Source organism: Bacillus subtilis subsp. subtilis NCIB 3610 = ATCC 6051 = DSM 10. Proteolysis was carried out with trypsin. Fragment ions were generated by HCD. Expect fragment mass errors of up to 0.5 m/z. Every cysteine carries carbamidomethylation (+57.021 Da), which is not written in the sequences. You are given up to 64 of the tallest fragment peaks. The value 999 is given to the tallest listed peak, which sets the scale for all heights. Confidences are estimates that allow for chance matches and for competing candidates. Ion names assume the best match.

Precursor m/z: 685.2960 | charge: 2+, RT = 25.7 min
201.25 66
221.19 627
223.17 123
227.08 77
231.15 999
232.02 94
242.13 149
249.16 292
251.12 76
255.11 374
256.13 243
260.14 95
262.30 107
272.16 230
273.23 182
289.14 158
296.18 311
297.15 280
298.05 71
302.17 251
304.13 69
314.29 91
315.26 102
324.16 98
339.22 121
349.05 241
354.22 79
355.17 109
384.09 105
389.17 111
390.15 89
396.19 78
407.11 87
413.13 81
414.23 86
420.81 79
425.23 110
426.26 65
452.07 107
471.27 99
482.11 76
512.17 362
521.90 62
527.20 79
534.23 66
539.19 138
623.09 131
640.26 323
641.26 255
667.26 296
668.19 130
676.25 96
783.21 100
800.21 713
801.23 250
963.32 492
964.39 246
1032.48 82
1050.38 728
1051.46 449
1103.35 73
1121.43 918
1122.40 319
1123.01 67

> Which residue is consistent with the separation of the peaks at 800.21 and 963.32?
For a gap of 163.11, the match is tyrosine (Y), with residue mass 163.06.

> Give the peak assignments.
231.15 b2-H2O | 1121.43 y9 | 1050.38 y8 | 800.21 y6 | 221.19 a2 | 963.32 y7 | 1051.46 y8 isotope | 512.17 y4 | 640.26 y5 | 1122.40 y9 isotope | 249.16 b2 | 302.17 b3-H2O | 801.23 y6 isotope | 964.39 y7 isotope | 349.05 y3 | 389.17 b4-H2O | 783.21 y6-NH3 | 676.25 p-H2O++ | 407.11 b4 | 482.11 y7++ | 1103.35 y9-H2O

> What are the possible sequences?
FTASYCQYSSR 0.99

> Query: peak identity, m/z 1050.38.
Assignment for m/z 1050.38: y8, i.e. the last 8 residues (SYCQYSSR), charge 1+.